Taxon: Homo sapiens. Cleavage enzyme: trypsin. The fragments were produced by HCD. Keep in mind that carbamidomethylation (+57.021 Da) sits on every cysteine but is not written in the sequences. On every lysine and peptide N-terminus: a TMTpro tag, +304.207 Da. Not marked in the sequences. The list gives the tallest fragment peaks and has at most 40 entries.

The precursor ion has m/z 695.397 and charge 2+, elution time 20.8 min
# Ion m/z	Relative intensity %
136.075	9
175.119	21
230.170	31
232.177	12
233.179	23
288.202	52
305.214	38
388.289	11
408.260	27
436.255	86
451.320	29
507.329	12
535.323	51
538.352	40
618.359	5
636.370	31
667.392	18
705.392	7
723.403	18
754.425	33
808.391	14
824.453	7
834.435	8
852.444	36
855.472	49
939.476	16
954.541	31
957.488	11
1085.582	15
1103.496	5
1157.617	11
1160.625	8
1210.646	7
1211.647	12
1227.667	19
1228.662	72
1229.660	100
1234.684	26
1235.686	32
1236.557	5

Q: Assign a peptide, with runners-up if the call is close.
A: MVTSESK (prob. 99%)

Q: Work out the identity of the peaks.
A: 305.214 (cleaved tag), 408.260 (a1), 436.255 (b1), 451.320 (y1), 507.329 (a2), 535.323 (b2), 538.352 (y2), 618.359 (b3-H2O), 636.370 (b3), 667.392 (y3), 705.392 (b4-H2O), 723.403 (b4), 754.425 (y4), 824.453 (a5), 834.435 (b5-H2O), 852.444 (b5), 855.472 (y5), 939.476 (b6), 954.541 (y6)

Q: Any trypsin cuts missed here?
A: No site was missed.

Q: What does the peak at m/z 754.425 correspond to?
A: m/z 754.425 is assigned as y4, that is, the last 4 residues (SESK), charge 1+.